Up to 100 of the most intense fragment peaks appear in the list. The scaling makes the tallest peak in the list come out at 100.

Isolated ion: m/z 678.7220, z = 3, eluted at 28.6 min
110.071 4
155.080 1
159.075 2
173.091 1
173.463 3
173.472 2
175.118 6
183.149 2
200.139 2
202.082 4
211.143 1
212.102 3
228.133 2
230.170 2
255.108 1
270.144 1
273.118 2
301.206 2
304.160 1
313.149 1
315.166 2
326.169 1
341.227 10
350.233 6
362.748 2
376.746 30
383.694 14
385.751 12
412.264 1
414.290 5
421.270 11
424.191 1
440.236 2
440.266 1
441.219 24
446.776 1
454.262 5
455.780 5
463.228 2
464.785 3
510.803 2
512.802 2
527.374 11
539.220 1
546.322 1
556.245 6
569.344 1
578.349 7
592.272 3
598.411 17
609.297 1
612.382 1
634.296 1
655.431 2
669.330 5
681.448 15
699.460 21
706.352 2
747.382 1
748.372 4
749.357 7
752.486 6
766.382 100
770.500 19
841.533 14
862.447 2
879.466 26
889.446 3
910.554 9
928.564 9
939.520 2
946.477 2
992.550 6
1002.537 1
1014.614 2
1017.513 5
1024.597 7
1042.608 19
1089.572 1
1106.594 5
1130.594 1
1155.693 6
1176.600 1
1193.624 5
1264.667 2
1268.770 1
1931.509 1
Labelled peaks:
  175.118 y(1)+ +R
  304.160 y(2)+ +E
  441.219 y(3)+ +H
  556.245 y(4)+ +D
  669.330 y(5)+ +L
  766.382 y(6)+ +P
  383.694 y(6)++
  879.466 y(7)+ +I
  440.236 y(7)++
  992.550 y(8)+ +I
  1106.594 y(9)+ +N
  1193.624 y(10)+ +S
  1264.667 y(11)+ +A
  301.206 b(1)+ +(tmt)-A
  414.290 b(2)+ +L
  527.374 b(3)+ +L
  598.411 b(4)+ +A
  699.460 b(5)+ +T
  770.500 b(6)+ +A
  841.533 b(7)+ +A
  928.564 b(8)+ +S
  1042.608 b(9)+ +N
  1155.693 b(10)+ +I
  1268.770 b(11)+ +I
  424.191 y(3)-NH3+
  539.220 y(4)-NH3+
  748.372 y(6)-H2O+
  749.357 y(6)-NH3+
  862.447 y(7)-NH3+
  1089.572 y(9)-NH3+
  1176.600 y(10)-NH3+
  681.448 b(5)-H2O+
  752.486 b(6)-H2O+
  910.554 b(8)-H2O+
  1024.597 b(9)-H2O+
  1014.614 a(9)+
  155.080 internal AT-H2O
  159.075 internal AS
  173.091 internal AT
  183.149 internal IP-CO
  200.139 internal NI-CO
  202.082 internal SN
  211.143 internal IP
  228.133 internal NI
  255.108 internal ASN-H2O
  273.118 internal ASN
  315.166 internal SNI
  326.169 internal PLD
  463.228 internal PLDH
  592.272 internal PLDHE
  110.071 imm(H)
  230.170 cleaved tag
Proposed peptide: (tmt)-ALLATAASNIIPLDHER (0.99)
Modifications: a TMT 6/10/11-plex tag on the N-terminus; Cleavages seen: 16 of 16; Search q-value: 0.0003; Source protein: Sterol-4-alpha-carboxylate 3-dehydrogenase ERG26, decarboxylating (CTHT_0009530, G0S0C5); Precursor neutral mass: 2033.144 Da; Residues whose order the peaks leave open: none
Probably co-isolated: (tmt)-ALVEGAHLAAQLGLEC(cam)R, 3+, precursor 679.71. Ions: y(5)+ 634.296, y(6)+ 747.382, y(8)+ 946.477, y(9)+ 1017.513, y(10)+ 1130.594

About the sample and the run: Organism(s): Thermochaetoides thermophila. Sample details: strain: CGMCC 3.17990; material: mycelium; medium: CCM medium; time: 3 days growth; temperature: 30, 50 and 55 °C mixed in one TMT set; fraction: 18. The sample was digested using trypsin. Fragmentation: HCD; instrument: Q Exactive Plus.